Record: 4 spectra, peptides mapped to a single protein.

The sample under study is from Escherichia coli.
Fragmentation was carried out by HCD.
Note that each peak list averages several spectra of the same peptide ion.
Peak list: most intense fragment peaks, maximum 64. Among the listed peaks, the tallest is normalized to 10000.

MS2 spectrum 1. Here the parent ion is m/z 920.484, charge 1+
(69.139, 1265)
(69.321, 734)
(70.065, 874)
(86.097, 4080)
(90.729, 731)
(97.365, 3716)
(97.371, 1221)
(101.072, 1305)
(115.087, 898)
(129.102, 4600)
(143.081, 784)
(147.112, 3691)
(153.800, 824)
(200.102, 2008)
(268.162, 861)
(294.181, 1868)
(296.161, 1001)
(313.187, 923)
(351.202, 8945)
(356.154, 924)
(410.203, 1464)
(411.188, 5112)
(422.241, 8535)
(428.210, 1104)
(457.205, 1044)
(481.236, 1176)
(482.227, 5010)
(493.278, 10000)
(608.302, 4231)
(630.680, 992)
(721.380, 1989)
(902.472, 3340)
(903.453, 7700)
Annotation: 147.112 y_1 +K, 294.181 y_2 +F, 351.202 y_3 +G, 422.241 y_4 +A, 493.278 y_5 +A, 608.302 y_6 +D, 721.380 y_7 +L, 200.102 b_2 +QA, 313.187 b_3 +L, 428.210 b_4 +D, 129.102 y_1-H2O, 410.203 b_4-H2O, 411.188 b_4-NH3, 481.236 b_5-H2O, 482.227 b_5-NH3, 101.072 a_1, 902.472 precursor-H2O, 903.453 precursor-NH3, 115.087 internal AA-CO, 143.081 internal AA, 86.097 imm(L/I)
Assignment: QALDAAGFK [firm, 99%]

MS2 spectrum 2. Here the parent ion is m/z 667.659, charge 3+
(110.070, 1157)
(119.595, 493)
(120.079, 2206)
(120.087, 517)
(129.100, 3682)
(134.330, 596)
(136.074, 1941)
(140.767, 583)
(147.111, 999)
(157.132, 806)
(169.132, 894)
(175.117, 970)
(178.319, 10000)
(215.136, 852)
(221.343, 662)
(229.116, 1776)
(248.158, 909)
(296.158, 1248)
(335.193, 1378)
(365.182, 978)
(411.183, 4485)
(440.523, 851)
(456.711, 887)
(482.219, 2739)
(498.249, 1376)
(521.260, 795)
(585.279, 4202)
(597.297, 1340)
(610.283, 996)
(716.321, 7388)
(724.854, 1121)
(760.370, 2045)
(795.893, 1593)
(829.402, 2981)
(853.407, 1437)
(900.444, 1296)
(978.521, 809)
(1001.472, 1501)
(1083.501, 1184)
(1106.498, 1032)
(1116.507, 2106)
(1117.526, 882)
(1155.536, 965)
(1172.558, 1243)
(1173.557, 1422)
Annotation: 147.111 y_1 +K, 248.158 y_2 +T, 335.193 y_3 +S, 498.249 y_4 +Y, 585.279 y_5 +S, 716.321 y_6 +M, 829.402 y_7 +I, 900.444 y_8 +A, 1001.472 y_9 +T, 1116.507 y_10 +D, 724.854 y_13 2+ +GFK, 760.370 y_14 2+ +A, 795.893 y_15 2+ +A, 853.407 y_16 2+ +D, 296.158 b_3 +Q(pyro)AL, 411.183 b_4 +D, 482.219 b_5 +A, 610.283 b_7 +AG, 1172.558 b_12, 129.100 y_1-H2O, 1083.501 b_11-H2O, 1155.536 b_12-NH3, 229.116 internal LD, 120.079 imm(F), 136.074 imm(Y), 1117.526 y_10 isotope, 1173.557 b_12 isotope
Assignment: Q(pyro)ALDAAGFKDTAIMSYSTK [firm, 99%]

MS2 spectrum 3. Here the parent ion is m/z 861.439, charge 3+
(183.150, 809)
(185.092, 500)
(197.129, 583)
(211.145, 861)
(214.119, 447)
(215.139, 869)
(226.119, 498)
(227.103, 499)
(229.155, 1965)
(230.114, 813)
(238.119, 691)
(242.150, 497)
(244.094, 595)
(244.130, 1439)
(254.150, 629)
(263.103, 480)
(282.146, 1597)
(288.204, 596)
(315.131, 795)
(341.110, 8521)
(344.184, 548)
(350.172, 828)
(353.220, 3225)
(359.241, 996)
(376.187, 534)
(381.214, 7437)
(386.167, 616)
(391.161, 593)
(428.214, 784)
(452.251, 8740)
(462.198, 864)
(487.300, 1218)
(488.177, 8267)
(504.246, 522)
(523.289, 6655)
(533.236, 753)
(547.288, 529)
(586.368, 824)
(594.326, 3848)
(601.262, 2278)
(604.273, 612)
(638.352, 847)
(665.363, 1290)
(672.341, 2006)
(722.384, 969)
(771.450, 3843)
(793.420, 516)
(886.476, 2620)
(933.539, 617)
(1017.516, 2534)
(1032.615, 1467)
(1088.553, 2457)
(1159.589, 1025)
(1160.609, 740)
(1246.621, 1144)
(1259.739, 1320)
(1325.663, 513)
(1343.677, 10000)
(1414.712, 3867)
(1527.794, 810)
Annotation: 288.204 y_2 +IR, 359.241 y_3 +A, 487.300 y_4 +Q, 586.368 y_5 +V, 771.450 y_7 +GQ, 886.476 y_8 +D, 1017.516 y_9 +M, 1088.553 y_10 +A, 1159.589 y_11 +A, 1246.621 y_12 +S, 1343.677 y_13 +P, 672.341 y_13 2+, 1414.712 y_14 +A, 1527.794 y_15 +I, 282.146 b_3 +Q(pyro)AV, 381.214 b_4 +V, 452.251 b_5 +A, 523.289 b_6 +A, 594.326 b_7 +A, 665.363 b_8 +A, 722.384 b_9 +G, 793.420 b_10 +A, 1325.663 y_13-H2O, 254.150 a_3, 353.220 a_4, 185.092 internal PS, 214.119 internal AAA, 230.114 internal SAA, 242.150 internal VAA, 244.094 internal GAD, 263.103 internal DF, 315.131 internal AGAD, 376.187 internal DFI, 391.161 internal GADF, 1160.609 y_11 isotope
Assignment: Q(pyro)AVVAAAAGADFIAPSAAMDGQVQAIR [firm, 99%]

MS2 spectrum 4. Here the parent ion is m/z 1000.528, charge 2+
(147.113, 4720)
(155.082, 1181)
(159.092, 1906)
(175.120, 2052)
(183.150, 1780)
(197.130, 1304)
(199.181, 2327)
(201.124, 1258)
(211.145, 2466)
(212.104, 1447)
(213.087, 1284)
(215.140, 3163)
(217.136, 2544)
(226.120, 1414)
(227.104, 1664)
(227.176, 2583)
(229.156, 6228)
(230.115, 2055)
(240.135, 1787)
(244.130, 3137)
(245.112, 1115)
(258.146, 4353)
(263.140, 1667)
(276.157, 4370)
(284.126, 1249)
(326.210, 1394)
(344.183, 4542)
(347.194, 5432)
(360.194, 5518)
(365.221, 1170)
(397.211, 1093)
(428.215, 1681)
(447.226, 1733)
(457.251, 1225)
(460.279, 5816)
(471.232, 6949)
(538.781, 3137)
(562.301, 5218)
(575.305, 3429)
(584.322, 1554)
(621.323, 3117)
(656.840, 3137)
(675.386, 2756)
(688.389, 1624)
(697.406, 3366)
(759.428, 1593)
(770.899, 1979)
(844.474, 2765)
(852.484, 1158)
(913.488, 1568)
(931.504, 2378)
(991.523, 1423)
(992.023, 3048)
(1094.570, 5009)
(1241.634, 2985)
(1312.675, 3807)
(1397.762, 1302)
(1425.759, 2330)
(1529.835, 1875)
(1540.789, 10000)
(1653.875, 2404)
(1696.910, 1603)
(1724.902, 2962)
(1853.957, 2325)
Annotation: 147.113 y_1 +K, 276.157 y_2 +E, 347.194 y_3 +A, 460.279 y_4 +L, 575.305 y_5 +D, 688.389 y_6 +L, 759.428 y_7 +A, 1529.835 y_13, 471.232 b_5, 584.322 b_6 +L, 697.406 b_7 +I, 844.474 b_8 +F, 931.504 b_9 +S, 1094.570 b_10 +Y, 1241.634 b_11 +F, 621.323 b_11 2+, 1312.675 b_12 +A, 656.840 b_12 2+, 1425.759 b_13 +L, 1540.789 b_14 +D, 770.899 b_14 2+, 1653.875 b_15 +L, 1724.902 b_16 +A, 1853.957 b_17 +E, 258.146 y_2-H2O, 913.488 b_9-H2O, 457.251 b_9-H2O 2+, 538.781 b_10-H2O 2+, 1397.762 a_13, 1696.910 a_16, 991.523 precursor-H2O 2+, 992.023 precursor-NH3 2+, 199.181 internal LI-CO, 227.176 internal LI, 447.226 internal FALD
Assignment: RAGADLIFSYFALDLAEK [firm, 99%]

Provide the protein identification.
Delta-aminolevulinic acid dehydratase (hemB, P0ACB2).

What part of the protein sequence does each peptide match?
QAVVAAAAGADFIAPSAAMDGQVQAIR (150-176), QALDAAGFK (177-185), QALDAAGFKDTAIMSYSTK (177-195), RAGADLIFSYFALDLAEK (303-320).

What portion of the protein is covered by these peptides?
Coverage: 64 of 324 residues, 20%.